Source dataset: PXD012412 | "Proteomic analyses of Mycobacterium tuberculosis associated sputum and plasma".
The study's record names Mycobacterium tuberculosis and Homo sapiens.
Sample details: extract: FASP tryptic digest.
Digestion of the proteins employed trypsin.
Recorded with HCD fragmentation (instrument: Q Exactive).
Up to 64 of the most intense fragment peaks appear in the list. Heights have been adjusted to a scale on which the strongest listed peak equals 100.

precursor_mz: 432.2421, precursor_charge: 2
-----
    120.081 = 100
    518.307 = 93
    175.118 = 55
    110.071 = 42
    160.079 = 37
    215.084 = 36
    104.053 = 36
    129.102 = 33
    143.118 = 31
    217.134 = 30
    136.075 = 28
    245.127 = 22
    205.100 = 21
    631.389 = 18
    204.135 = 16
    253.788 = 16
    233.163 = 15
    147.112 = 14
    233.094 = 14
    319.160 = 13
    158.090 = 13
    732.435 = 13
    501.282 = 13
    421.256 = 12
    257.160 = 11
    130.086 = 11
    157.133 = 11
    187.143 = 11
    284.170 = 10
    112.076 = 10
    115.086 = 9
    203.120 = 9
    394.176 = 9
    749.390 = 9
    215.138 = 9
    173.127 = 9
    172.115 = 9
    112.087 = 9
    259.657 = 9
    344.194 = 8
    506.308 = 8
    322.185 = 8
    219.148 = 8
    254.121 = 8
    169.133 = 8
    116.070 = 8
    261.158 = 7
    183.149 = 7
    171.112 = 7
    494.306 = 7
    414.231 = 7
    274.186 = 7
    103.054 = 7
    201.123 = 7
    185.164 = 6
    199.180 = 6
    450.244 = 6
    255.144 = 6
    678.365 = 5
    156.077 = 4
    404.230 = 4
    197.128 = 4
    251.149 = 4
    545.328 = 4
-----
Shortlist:
1. MTIPFVR (very high)
Calculated monoisotopic mass: 862.4735 Da
Error: -4.5 ppm
Protein match: Trifunctional enzyme subunit alpha, mitochondrial (HADHA, P40939)
Organism: Homo sapiens
Residues whose order the peaks leave open: none
Peak identities: 175.118 is y1, 274.186 is y2, 421.256 is y3, 518.307 is y4, 259.657 is y4++, 631.389 is y5, 732.435 is y6, 233.094 is b2, 158.090 is y1-NH3, 257.160 is y2-NH3, 404.230 is y3-NH3, 501.282 is y4-NH3, 215.084 is b2-H2O, 205.100 is a2, 187.143 is internal TI-CO, 197.128 is internal TI-H2O, 215.138 is internal TI, 217.134 is internal PF-CO, 245.127 is internal PF, 344.194 is internal PFV, 104.053 is M immonium, 112.087 is R-NH3 immonium, 120.081 is F immonium